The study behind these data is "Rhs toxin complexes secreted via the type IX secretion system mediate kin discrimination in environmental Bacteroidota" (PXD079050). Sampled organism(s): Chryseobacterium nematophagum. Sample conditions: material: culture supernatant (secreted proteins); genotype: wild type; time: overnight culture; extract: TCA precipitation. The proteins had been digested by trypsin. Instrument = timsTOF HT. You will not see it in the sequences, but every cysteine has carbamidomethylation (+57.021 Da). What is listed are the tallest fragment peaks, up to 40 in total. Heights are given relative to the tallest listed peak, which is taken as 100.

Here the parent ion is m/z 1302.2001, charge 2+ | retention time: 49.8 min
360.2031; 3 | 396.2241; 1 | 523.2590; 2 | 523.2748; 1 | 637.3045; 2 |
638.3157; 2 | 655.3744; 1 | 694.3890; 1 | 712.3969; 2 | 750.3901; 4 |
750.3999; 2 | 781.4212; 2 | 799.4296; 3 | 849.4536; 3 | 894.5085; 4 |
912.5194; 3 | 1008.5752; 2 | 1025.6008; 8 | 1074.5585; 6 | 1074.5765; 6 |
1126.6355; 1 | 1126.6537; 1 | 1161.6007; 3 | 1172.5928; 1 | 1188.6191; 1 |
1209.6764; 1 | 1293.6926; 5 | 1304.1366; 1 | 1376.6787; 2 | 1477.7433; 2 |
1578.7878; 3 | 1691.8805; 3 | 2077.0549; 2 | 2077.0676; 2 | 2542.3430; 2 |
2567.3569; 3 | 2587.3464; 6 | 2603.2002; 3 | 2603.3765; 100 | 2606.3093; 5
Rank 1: NLSVIQGSLITTNTSPGAVINYNAR, almost certain
Formula: C112H187N33O38
Monoisotopic mass: 2602.3715 Da
Cleavages seen: 16 of 24
From protein: Fibrobacter succinogenes major paralogous domain-containing protein (D1632_06105, A0A3M7LB51)
Fragment annotation: 360.2031 -> y3, 396.2241 -> b4-H2O, 523.2590 -> y4, 637.3045 -> y5, 655.3744 -> b6, 694.3890 -> b7-H2O, 712.3969 -> b7, 750.3901 -> y6, 781.4212 -> b8-H2O, 799.4296 -> b8, 849.4536 -> y7, 894.5085 -> b9-H2O, 912.5194 -> b9, 1008.5752 -> b10-NH3, 1025.6008 -> b10, 1074.5765 -> y10, 1126.6537 -> b11, 1161.6007 -> y11, 1188.6191 -> y23 2+, 1209.6764 -> b12-H2O, 1293.6926 -> precursor-NH3 2+, 1376.6787 -> y13, 1477.7433 -> y14, 1578.7878 -> y15, 1691.8805 -> y16, 2077.0676 -> y20, 2603.3765 -> precursor